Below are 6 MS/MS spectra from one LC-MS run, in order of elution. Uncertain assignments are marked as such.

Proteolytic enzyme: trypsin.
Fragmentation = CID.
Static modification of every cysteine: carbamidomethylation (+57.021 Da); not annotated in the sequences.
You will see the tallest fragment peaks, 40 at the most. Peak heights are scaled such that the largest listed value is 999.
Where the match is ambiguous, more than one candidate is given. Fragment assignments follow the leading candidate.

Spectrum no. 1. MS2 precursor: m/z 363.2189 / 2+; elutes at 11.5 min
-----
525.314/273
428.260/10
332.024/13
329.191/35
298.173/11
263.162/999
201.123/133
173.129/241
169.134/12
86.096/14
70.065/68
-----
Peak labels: 329.191 y3 +GPR, 428.260 y4 +V, 525.314 y5 +P, 263.162 y5 2+, 201.123 b2 +SL, 298.173 b3 +P, 173.129 a2, 70.065 immonium P, 86.096 immonium L/I
Rank 1: SLPVGPR, probability 0.95

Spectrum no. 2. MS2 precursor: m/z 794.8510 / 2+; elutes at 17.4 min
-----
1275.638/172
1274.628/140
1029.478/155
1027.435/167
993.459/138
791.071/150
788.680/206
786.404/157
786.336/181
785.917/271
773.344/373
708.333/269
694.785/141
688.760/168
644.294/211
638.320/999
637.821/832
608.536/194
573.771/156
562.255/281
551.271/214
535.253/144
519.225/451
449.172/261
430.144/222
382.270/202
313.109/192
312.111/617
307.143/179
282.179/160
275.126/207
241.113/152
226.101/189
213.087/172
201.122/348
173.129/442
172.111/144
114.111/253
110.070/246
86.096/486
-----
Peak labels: no assignments
Rank 1: no reliable match

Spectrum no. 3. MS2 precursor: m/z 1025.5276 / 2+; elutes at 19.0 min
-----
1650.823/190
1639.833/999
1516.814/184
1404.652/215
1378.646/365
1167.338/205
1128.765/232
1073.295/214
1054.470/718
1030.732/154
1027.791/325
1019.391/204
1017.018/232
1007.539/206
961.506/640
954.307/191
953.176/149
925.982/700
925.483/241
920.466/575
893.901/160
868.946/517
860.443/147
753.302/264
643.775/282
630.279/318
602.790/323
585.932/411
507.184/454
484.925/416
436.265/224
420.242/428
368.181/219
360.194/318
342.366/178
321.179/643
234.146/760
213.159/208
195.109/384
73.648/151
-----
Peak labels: 234.146 y2 +SK, 321.179 y3 +S, 420.242 y4 +V, 1639.833 y14, 868.946 y15 2+ +P, 925.483 y16 2+ +I, 1404.652 b12, 860.443 y15-NH3 2+, 1017.018 precursor-NH3 2+
Rank 1: AEIPPCKEETNLIIVSSK with a sodium ion in place of a proton (+21.982 Da); the site is not settled, probability 0.40

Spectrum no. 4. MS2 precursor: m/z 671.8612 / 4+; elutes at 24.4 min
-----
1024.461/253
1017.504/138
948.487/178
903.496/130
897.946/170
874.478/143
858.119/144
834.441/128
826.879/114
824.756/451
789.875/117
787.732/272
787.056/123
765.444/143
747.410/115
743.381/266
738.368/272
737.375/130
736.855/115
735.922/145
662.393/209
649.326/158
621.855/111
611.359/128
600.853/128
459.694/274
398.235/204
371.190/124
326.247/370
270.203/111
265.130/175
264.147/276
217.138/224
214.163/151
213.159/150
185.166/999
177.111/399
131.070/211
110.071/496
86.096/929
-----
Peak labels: no assignments
Rank 1: unassigned

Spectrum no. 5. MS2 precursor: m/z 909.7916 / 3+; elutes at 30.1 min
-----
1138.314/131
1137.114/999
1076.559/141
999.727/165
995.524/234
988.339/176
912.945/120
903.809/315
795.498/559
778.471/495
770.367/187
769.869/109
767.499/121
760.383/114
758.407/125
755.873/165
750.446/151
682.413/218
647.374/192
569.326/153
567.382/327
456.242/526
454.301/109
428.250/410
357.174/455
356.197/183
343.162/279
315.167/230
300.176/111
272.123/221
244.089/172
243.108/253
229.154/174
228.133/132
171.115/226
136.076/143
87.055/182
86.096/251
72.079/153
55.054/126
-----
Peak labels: no assignments
Rank 1: none found

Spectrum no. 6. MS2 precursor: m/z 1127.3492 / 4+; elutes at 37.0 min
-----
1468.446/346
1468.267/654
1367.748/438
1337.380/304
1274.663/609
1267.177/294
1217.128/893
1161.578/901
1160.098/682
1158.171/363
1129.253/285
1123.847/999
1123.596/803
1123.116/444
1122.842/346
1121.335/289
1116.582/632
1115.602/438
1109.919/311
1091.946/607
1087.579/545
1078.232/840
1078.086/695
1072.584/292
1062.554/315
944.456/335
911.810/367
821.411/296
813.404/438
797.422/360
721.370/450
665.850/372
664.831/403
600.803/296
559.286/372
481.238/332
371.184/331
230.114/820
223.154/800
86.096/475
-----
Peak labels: no assignments
Rank 1: unassigned